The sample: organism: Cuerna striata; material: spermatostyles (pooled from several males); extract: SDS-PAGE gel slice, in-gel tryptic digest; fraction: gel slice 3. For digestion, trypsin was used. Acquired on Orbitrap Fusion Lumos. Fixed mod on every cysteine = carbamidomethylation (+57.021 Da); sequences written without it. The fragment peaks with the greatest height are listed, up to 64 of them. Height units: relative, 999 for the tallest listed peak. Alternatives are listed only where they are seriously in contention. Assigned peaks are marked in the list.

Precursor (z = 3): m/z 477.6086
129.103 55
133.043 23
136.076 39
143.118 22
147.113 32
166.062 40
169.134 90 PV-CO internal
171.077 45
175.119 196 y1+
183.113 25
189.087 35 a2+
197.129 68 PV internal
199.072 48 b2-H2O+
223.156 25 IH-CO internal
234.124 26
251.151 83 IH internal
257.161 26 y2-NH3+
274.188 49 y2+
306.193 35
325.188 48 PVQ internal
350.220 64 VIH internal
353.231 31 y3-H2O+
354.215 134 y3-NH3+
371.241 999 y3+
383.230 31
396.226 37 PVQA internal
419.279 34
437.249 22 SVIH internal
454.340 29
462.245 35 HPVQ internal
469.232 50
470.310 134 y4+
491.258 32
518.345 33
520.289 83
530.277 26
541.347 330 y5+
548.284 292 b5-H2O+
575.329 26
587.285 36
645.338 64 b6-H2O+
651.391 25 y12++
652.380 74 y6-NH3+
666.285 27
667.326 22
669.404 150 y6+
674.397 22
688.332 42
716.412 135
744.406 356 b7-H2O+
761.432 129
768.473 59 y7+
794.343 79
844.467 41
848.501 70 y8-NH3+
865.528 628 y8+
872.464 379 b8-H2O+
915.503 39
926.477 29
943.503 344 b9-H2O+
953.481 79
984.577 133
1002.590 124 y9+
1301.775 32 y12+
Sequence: ESVIHPVQAVPVR (prob. 0.99)
Formula: C64H107N19O18
Explained intensity: 77%
Bond coverage: 10 of 12
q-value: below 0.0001
Measured neutral mass: 1429.804 Da